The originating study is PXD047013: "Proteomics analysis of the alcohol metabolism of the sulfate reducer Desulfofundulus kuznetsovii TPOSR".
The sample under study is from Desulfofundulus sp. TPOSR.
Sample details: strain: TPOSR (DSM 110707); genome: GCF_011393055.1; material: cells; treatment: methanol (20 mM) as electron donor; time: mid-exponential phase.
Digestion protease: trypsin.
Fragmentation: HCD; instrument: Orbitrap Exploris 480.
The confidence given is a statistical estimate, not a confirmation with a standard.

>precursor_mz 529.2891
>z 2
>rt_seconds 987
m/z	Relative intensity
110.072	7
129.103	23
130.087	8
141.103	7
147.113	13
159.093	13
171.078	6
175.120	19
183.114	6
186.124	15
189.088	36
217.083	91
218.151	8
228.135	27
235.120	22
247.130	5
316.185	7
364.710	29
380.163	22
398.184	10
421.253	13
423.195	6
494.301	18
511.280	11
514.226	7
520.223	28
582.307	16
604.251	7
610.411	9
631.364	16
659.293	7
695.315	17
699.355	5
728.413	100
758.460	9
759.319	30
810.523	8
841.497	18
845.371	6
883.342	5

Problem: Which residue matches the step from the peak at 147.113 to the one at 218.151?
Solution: The difference is 71.038, which corresponds to alanine (A), residue mass 71.037.

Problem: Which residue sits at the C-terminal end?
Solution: Lysine (K)

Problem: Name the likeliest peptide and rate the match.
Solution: SELPHYLAK
Certainty: 99%

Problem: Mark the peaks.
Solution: imm H = 110.07, y1-H2O = 129.10, y1-NH3 = 130.09, y1 = 147.11, a2 = 189.09, b2 = 217.08, y2 = 218.15, internal-PH = 235.12, y5(2+) = 316.19, y6(2+) = 364.71, internal-PHY = 398.18, y7(2+) = 421.25, y4 = 494.30, internal-PHYLA = 582.31, y5 = 631.36, y6 = 728.41, y7 = 841.50

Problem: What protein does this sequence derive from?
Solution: 3-methyl-2-oxobutanoate dehydrogenase subunit VorB (vorB, A0A6N7ISJ0, Desulfofundulus thermobenzoicus), residues 33 to 41 (not unique: other genes encoding it, 1).

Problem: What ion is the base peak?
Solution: mz=728.413; ion=y6; description=the last 6 residues (PHYLAK), charge 1+